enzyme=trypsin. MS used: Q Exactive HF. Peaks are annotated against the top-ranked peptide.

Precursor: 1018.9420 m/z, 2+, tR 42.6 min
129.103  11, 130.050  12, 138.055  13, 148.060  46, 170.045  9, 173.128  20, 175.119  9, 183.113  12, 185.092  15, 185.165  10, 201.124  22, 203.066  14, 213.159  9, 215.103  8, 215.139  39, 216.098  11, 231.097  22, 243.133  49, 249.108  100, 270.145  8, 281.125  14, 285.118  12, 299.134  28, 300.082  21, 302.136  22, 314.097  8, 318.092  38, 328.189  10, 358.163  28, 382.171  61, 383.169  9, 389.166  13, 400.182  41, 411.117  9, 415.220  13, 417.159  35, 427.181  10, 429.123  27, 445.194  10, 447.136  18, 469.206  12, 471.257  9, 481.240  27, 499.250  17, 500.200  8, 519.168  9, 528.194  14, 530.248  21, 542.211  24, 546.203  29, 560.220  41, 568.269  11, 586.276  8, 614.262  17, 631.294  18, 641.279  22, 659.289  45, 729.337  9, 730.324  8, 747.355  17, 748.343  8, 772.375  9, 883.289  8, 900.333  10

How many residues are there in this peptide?
19 residues in total.

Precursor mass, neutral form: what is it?
Take the m/z, subtract 1.00728, multiply what remains by 2, and you get 2035.869 Da.

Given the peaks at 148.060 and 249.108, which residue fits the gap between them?
The difference is 101.048, which corresponds to threonine (T), residue mass 101.048.

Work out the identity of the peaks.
[(130.050, "y1-H2O"), (148.060, "y1"), (215.139, "a2"), (231.097, "y2-H2O"), (243.133, "b2"), (249.108, "y2"), (281.125, "int NSP-H2O"), (299.134, "int NSP"), (300.082, "int DSD-H2O"), (302.136, "int SDV"), (318.092, "int DSD"), (328.189, "int DVI"), (358.163, "b3"), (400.182, "int PSNT"), (415.220, "int SDVI"), (417.159, "int DSDV"), (427.181, "b4-H2O"), (445.194, "b4"), (447.136, "int EDSD"), (499.250, "int PSNTV"), (542.211, "b5-H2O"), (560.220, "b5"), (631.294, "a6"), (641.279, "b6-H2O"), (659.289, "b6"), (729.337, "y7-H2O"), (730.324, "y7-NH3"), (747.355, "y7"), (772.375, "b7")]

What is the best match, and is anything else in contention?
LEDSDVIDDSNSPSNTVTE [99%]

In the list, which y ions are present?
y1, y2 and y7.

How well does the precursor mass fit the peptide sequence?
Error -0.6 ppm vs. calculated m/z 1018.9426.